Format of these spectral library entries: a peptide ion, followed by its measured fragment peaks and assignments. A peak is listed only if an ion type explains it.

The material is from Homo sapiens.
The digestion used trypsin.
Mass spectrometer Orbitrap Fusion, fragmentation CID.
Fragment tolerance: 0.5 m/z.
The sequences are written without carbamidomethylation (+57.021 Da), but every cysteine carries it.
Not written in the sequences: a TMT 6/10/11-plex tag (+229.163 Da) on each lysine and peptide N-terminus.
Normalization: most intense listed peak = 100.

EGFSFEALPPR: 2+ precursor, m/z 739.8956
1110.13, 100 b8; 925.99, 59 b6; 997.06, 52 b7; 1120.16, 50 y10; 552.92, 47 y5;
1111.17, 46 b8 M+1; 997.98, 33 b7 M+1; 1121.18, 22 y10 M+1; 368.88, 19 y3; 916.07, 19 y8;
926.99, 19 b6 M+1; 562.89, 18 b3; 553.93, 17 y5 M+1; 649.95, 13 b4; 358.89, 12 b1;
796.98, 12 b5; 917.07, 11 y8 M+1; 1063.17, 10 y9; 829.01, 10 y7; 1082.15, 9 a8;
534.91, 9 a3; 681.94, 8 y6; 415.91, 6 b2; 481.96, 6 y4; 797.88, 6 b5 M+1;
330.85, 6 a1; 1064.10, 5 y9 M+1
Probability: 0.99